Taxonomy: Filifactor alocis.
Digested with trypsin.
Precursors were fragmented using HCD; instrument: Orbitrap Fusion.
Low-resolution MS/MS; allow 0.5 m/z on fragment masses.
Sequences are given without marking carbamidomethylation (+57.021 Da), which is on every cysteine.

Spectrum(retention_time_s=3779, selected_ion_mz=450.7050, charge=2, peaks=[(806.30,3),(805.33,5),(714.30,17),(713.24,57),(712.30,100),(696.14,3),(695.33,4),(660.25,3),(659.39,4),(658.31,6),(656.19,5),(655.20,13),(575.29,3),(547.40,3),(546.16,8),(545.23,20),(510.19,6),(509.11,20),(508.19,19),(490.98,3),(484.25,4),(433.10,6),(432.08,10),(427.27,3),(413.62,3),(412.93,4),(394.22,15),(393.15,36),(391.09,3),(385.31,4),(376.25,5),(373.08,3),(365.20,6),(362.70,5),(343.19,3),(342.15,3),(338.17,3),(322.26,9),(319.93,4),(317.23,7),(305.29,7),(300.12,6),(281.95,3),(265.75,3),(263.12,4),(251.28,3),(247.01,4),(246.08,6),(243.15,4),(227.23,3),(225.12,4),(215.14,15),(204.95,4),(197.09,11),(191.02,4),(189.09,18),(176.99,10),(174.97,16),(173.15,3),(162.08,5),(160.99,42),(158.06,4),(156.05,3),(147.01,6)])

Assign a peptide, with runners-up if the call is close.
{"GMGFDAFR": 0.99}

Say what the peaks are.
{"y1-NH3+": 158.06, "a2+": 160.99, "y1+": 174.97, "b2+": 189.09, "b3+": 246.08, "y2+": 322.26, "y3+ or b4+": 393.15, "y4+ or b5+": 508.19, "y5+": 655.20, "y5+ 13C": 656.19, "y6-NH3+": 695.33, "y6+": 712.30, "y6+ 13C": 713.24}